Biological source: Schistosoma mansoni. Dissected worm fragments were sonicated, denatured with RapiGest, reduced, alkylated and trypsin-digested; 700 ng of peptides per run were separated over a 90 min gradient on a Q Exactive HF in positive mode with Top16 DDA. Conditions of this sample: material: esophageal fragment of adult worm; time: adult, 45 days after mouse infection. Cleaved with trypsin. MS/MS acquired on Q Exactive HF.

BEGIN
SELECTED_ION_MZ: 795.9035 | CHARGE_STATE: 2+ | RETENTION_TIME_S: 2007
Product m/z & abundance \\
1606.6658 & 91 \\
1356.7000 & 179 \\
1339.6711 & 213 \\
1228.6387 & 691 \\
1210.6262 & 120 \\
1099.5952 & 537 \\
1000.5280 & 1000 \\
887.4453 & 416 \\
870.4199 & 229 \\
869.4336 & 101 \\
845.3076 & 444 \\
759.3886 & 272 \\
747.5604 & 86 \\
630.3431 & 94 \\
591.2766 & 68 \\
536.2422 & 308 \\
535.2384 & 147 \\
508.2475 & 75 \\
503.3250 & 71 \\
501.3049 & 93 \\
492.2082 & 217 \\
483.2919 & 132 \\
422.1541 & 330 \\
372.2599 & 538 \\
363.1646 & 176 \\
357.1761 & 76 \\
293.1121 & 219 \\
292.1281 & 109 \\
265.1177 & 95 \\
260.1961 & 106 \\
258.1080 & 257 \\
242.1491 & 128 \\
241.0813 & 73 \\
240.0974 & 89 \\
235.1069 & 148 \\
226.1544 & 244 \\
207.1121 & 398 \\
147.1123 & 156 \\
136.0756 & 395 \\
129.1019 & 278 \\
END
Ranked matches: {"AYQEVLQEEEPKK": 0.99}
Modified residues: none | Formula: C70H111N17O25 | Intensity explained: 78% | Precursor neutral mass: 1589.792 Da
Matched peaks:
mz,ion
129.1019,y1-H2O
136.0756,Imm-Y
147.1123,y1
207.1121,a2
226.1544,internal PK
235.1069,b2
240.0974,internal QE-H2O
242.1491,internal LQ
258.1080,internal QE
292.1281,internal YQ
357.1761,internal QEV
363.1646,b3
372.2599,y3
483.2919,y4-H2O
492.2082,b4
501.3049,y4
591.2766,b5
630.3431,y5
759.3886,y6
869.4336,y7-H2O
870.4199,y7-NH3
887.4453,y7
1000.5280,y8
1099.5952,y9
1210.6262,y10-H2O
1228.6387,y10
1339.6711,y11-NH3
1356.7000,y11